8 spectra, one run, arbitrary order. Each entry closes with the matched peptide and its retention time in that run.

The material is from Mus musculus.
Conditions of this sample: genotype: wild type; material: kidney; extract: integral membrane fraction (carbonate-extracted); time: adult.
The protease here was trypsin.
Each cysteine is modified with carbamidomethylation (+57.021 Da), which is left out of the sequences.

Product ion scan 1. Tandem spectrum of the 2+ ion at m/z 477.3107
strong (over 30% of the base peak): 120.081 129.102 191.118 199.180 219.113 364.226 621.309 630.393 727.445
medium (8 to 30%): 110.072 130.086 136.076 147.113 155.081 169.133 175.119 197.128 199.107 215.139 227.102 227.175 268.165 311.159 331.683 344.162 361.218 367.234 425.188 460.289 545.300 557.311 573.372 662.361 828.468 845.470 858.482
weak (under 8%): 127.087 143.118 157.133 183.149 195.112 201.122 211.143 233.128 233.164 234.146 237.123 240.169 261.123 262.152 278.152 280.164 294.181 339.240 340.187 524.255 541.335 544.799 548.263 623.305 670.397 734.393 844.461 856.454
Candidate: LLPGLVVSR
Chance of being right: 99%
Peak identities: y7++ (364.226); y7+ (727.445); y6+ (630.393); a2+ (199.180); y4+ (460.289); y5+ (573.372); int LPG (268.165); y3+ (361.218); y1+ (175.119); b2+ (227.175); int PGLV (367.234); y2+ (262.152)
Further peaks fit a co-eluting peptide: AFLPVM[+15.9949]MK, charge 2, m/z 476.75; its peaks: y1+ (147.113); b2+ (219.113); y2+ (278.152); y3+ (425.188); y4+ (524.255); y5+ (621.309); y6+ (734.393)
RT (min): 86.6

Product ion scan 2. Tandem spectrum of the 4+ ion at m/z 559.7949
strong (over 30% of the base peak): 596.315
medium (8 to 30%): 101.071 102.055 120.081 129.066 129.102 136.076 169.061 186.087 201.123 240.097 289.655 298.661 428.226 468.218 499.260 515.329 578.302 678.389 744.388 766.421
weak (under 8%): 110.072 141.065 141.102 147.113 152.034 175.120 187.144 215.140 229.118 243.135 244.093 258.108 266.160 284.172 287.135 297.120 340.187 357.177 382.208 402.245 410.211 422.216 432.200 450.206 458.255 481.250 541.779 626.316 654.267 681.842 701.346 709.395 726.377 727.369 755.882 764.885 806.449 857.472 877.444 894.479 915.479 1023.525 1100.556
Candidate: GQTLKDTLQDLEQGLPAGSHK
Chance of being right: 99%
Peak identities: y6+ (596.315); b2+ (186.087); y6++ (298.661); y1-H2O+ (129.102); b2-NH3+ (169.061); y8+ (766.421); b7+ (744.388); int DL-CO (201.123); immonium Q (101.071); int AG (129.066); y6-H2O+ (578.302); y4+ (428.226); y5+ (499.260); immonium E (102.055); int EQ-H2O (240.097); y6-H2O++ (289.655); int PAGSH (450.206); y9-NH3+ (877.444); int TL-CO (187.144); y2+ (284.172); b7-H2O+ (726.377); immonium H (110.072); int QD (244.093); b8+ (857.472); b10-H2O++ (541.779); y1+ (147.113); b4-H2O+ (382.208); int DL (229.118); int EQ (258.108); b10+ (1100.556); y10+ (1023.525); b3+ (287.135); int TL (215.140); y13-NH3++ (681.842); y9+ (894.479); int LE (243.135); int LQD (357.177); y2-H2O+ (266.160); y4-H2O+ (410.211); y5-H2O+ (481.250); y12++ (626.316); y7+ (709.395)
RT (min): 114.0

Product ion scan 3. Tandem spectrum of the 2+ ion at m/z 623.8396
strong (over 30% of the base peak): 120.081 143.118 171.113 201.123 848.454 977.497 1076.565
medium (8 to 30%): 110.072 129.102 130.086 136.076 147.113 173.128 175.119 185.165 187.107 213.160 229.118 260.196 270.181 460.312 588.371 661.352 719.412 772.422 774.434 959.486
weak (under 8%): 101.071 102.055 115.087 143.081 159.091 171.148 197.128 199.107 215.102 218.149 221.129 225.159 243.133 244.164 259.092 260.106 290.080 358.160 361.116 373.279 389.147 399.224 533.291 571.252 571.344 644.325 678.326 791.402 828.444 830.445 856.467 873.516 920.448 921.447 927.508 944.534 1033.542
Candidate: AVVEEMQSLLK
Chance of being right: 99%
Peak identities: a2+ (143.118); b2+ (171.113); y8+ (977.497); y7+ (848.454); y9+ (1076.565); int SL (201.123); y1-H2O+ (129.102); int VE (229.118); y6+ (719.412); y4+ (460.312); y1+ (147.113); b3+ (270.181); y1-NH3+ (130.086); int SL-CO (173.128); y8-H2O+ (959.486); y5+ (588.371); y2+ (260.196); int VEE (358.160); y3+ (373.279); y7-H2O+ (830.445); immonium Q (101.071); immonium E (102.055); b4+ (399.224); y5-NH3+ (571.344); int EE (259.092); int MQ (260.106); int EMQ (389.147)
RT (min): 107.5

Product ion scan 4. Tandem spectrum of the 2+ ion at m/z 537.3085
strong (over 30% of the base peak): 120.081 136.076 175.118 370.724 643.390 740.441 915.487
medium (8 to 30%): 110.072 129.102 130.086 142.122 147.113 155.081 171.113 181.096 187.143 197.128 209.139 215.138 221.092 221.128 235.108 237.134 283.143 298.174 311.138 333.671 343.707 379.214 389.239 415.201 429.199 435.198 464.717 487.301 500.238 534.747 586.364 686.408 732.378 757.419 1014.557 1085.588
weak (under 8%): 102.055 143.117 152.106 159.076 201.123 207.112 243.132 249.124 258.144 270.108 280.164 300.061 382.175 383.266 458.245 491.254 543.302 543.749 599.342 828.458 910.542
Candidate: YGLPGVAQLR
Chance of being right: 99%
Peak identities: y7+ (740.441); immonium Y (136.076); y7++ (370.724); y6+ (643.390); y1+ (175.118); b2+ (221.092); y4+ (487.301); y5+ (586.364); y9+ (910.542)
Further peaks fit a co-eluting peptide: LTFYAVSAPEKLDR, charge 3, m/z 537.29; its peaks: b2+ (215.138); y6+ (757.419); y7+ (828.458); y8+ (915.487); y9+ (1014.557); y10+ (1085.588)
RT (min): 90.3

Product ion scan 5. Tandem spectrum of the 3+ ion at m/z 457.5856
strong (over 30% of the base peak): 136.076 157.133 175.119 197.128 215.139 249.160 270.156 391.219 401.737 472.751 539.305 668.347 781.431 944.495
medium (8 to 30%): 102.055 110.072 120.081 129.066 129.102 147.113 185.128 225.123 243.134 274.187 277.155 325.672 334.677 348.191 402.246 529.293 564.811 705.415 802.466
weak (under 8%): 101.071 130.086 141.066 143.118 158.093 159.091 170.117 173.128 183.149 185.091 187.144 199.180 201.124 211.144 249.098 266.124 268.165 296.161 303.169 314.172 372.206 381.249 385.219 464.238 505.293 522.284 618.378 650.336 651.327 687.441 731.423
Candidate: ELALYLEHQVR
Chance of being right: 99%
Peak identities: immonium Y (136.076); y5+ (668.347); y7++ (472.751); y4+ (539.305); a2+ (215.139); int LY-CO (249.160); y6+ (781.431); int LA-CO (157.133); y6++ (391.219); y7+ (944.495); y4++ (270.156); y1+ (175.119); int LY (277.155); y3+ (402.246); int LA (185.128); y8++ (529.293); immonium H (110.072); y5-H2O++ (325.672); y9++ (564.811); b2+ (243.134); y5++ (334.677); a1+ (102.055); b2-H2O+ (225.123); y2+ (274.187); int ALY (348.191); b3-H2O+ (296.161); y5-H2O+ (650.336); y7-NH3++ (464.238); y1-NH3+ (158.093); immonium Q (101.071); int HQ (266.124); b3+ (314.172); y3-NH3+ (385.219)
RT (min): 84.2

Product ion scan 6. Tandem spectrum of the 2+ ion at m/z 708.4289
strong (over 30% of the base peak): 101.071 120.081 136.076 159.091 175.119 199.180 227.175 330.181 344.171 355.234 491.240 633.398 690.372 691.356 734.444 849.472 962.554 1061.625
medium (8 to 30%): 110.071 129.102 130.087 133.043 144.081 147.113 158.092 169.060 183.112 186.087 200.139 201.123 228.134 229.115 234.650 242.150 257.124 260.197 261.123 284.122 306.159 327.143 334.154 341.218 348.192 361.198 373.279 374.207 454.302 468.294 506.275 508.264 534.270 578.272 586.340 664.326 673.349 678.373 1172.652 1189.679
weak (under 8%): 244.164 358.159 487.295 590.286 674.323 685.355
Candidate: LLQVLDTPYLLK
Chance of being right: 99%
Peak identities: immonium Y (136.076); a2+ (199.180); y8+ (962.554); b3+ (355.234); immonium Q (101.071); y9+ (1061.625); y7+ (849.472); y5+ (633.398); y6+ (734.444); b2+ (227.175); y1-H2O+ (129.102); y10-H2O++ (586.340); y1+ (147.113); int PYL (374.207); y2+ (260.197); y10+ (1189.679); int LQV (341.218); y10-NH3+ (1172.652); y3+ (373.279); b4+ (454.302); y1-NH3+ (130.087); int PYLL (487.295)
RT (min): 127.0

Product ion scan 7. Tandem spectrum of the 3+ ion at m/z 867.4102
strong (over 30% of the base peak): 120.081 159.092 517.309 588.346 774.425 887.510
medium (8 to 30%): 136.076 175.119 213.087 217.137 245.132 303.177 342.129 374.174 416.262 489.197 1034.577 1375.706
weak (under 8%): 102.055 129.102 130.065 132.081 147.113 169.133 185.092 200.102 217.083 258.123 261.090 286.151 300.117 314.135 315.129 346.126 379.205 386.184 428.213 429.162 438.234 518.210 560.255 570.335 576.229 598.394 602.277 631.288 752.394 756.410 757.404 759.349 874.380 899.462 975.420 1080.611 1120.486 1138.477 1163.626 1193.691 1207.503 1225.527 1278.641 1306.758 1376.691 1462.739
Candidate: LMEWAQDTYSPDEFLWATIQR
Chance of being right: 99%
Peak identities: y6+ (774.425); y5+ (588.346); immonium F (120.081); y4+ (517.309); immonium W (159.092); y7+ (887.510); int PDE (342.129); immonium Y (136.076); int PD (213.087); y1+ (175.119); y11+ (1375.706); a2+ (217.137); y8+ (1034.577); y3+ (416.262); y2+ (303.177); b3+ (374.174); b2+ (245.132); int PDEF (489.197); b10+ (1225.527); int SPDE (429.162); y9+ (1163.626); b5+ (631.288); y2-NH3+ (286.151); y6-NH3++ (379.205); int DT (217.083); b4+ (560.255); b7+ (874.380); b10-H2O+ (1207.503); int AQD (315.129); b9+ (1138.477); y6-NH3+ (757.404); y12+ (1462.739); int SPD (300.117); b6+ (759.349); immonium E (102.055); b8+ (975.420); int SP (185.092); int WA (258.123); y6-H2O+ (756.410); int AQ (200.102); b9-H2O+ (1120.486); int ME (261.090); y10+ (1278.641); int MEWA (518.210); y5-H2O+ (570.335); int WAQ (386.184)
RT (min): 138.6

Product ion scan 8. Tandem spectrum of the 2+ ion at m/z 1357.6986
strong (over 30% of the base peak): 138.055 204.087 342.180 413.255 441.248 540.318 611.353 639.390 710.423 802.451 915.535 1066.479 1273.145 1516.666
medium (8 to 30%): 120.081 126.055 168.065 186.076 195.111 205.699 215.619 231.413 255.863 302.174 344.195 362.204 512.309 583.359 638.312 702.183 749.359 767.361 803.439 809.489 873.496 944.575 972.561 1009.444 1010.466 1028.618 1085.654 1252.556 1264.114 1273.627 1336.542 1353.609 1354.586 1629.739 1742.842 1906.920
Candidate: VAPPFVVVYLIYTWGNQEFEQSK
Chance of being right: 99%
Peak identities: int PPFVV (540.318); int PPFV (441.248); int PPFVVV (639.390); y9+ (1066.479); b6+ (611.353); y12+ (1516.666); int PPF (342.180); b7+ (710.423); y11+ (1353.609); y13+ (1629.739); b8+ (809.489); y14+ (1742.842); y10+ (1252.556); y3-H2O+ (344.195); b9+ (972.561); y3+ (362.204); y5+ (638.312); immonium F (120.081); b10+ (1085.654); y6+ (767.361); y8+ (1009.444); y21-NH3++ (1264.114); a6+ (583.359)
RT (min): 151.1